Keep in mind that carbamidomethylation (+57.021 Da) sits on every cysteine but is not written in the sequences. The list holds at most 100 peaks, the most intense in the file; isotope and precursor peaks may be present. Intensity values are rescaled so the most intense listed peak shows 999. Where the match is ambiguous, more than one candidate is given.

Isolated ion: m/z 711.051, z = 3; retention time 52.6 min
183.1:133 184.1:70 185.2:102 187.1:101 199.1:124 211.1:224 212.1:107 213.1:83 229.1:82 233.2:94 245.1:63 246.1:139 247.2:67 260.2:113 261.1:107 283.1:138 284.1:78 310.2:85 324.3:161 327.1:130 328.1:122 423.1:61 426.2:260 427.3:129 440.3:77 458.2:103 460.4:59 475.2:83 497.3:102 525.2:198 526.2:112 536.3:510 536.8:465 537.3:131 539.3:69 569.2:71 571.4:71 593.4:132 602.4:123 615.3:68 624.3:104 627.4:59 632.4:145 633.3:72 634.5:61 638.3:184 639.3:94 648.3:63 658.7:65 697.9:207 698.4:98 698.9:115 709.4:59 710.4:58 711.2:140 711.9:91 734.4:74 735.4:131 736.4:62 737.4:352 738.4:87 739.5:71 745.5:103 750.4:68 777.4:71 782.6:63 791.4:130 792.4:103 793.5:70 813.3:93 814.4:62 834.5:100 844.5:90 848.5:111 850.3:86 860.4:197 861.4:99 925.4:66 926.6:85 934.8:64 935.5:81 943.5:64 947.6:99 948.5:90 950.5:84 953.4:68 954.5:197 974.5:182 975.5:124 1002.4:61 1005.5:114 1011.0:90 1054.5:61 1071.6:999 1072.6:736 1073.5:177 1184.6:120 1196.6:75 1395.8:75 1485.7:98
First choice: FYDVIVPLLPNDIQDEIK - 99%
PTMs: none; Elemental formula: C100H155N21O30; Monoisotopic mass: 2130.1249 Da; Cleavages seen: 12 of 17; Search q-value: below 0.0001; Protein match: Copper amine oxidase-like protein (Nmar_0471, A9A181); Neutral mass: 2130.131 Da
Matched peaks: 260.2 = y2, 283.1 = a2, 426.2 = b3, 525.2 = b4, 536.3 = y9²⁺, 615.3 = y5-NH3, 627.4 = b11-H2O²⁺, 632.4 = y5, 633.3 = y5+i, 638.3 = b5, 639.3 = b5+i, 697.9 = y12²⁺, 737.4 = b6, 738.4 = b6+i, 745.5 = y6, 750.4 = b13²⁺, 834.5 = b7, 844.5 = y15-H2O²⁺, 860.4 = y7, 861.4 = y7+i, 947.6 = b8, 974.5 = y8, 975.5 = y8+i, 1054.5 = y9-NH3, 1071.6 = y9, 1072.6 = y9+i, 1184.6 = y10

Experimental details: The analysed material came from Nitrosopumilus maritimus SCM1. Conditions of this sample: strain: SCM1; material: whole cells; medium: trace metal clean medium with 1 mM ammonia. For digestion, trypsin was used. The instrument was Orbitrap Fusion. The fragment scans are low resolution (about ±0.5 m/z).